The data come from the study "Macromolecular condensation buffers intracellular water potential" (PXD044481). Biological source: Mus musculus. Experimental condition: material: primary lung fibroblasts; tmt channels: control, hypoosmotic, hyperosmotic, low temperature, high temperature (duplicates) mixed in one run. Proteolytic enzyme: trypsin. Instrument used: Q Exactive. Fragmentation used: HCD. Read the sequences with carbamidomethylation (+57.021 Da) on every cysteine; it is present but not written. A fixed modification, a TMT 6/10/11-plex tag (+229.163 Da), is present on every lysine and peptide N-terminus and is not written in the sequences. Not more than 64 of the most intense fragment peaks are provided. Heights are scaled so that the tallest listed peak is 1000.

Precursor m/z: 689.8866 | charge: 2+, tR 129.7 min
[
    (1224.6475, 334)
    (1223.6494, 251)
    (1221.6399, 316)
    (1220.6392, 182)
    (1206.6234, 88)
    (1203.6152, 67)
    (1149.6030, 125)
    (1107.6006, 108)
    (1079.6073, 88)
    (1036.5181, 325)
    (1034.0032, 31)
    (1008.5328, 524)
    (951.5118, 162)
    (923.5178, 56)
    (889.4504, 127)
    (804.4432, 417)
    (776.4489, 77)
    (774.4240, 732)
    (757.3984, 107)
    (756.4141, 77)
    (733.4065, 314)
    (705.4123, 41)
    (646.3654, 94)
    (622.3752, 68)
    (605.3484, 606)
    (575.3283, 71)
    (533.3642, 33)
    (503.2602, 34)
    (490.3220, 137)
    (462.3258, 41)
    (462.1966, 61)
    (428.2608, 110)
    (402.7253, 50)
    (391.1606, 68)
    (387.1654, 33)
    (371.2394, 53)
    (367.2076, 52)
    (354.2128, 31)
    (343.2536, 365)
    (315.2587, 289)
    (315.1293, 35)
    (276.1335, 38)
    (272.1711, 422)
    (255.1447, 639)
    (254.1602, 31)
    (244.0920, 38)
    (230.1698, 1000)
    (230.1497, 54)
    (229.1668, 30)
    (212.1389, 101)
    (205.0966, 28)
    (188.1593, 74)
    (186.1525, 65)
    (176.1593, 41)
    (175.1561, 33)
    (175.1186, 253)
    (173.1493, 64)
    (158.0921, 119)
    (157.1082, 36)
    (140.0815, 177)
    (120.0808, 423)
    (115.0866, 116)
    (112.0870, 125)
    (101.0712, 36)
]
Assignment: LFDQAFGVPR
Conf.: 99%
Monoisotopic mass: 1377.7608 Da
Precursor error: -1.5 ppm
Backbone bonds with an ion: 9 of 9
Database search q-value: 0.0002
Residues whose order the peaks leave open: none
Identified fragments: imm. Q at 101.07 | imm. R-NH3 at 112.09 | imm. F at 120.08 | y1-H2O at 157.11 | y1-NH3 at 158.09 | y1 at 175.12 | int(FG) at 205.10 | whole tag at 230.17 | int(DQ) at 244.09 | y2-H2O at 254.16 | y2-NH3 at 255.14 | y2 at 272.17 | int(AFG) at 276.13 | int(DQA) at 315.13 | a1 at 315.26 | b1 at 343.25 | y3-NH3 at 354.21 | y3 at 371.24 | int(FDQ) at 391.16 | y4 at 428.26 | int(FDQA) at 462.20 | a2 at 462.33 | b2 at 490.32 | y5 at 575.33 | b3 at 605.35 | y6 at 646.37 | a4 at 705.41 | b4 at 733.41 | y7-NH3 at 757.40 | y7 at 774.42 | a5 at 776.45 | b5 at 804.44 | y8 at 889.45 | a6 at 923.52 | b6 at 951.51 | b7 at 1008.53 | y9 at 1036.52 | a8 at 1079.61 | b8 at 1107.60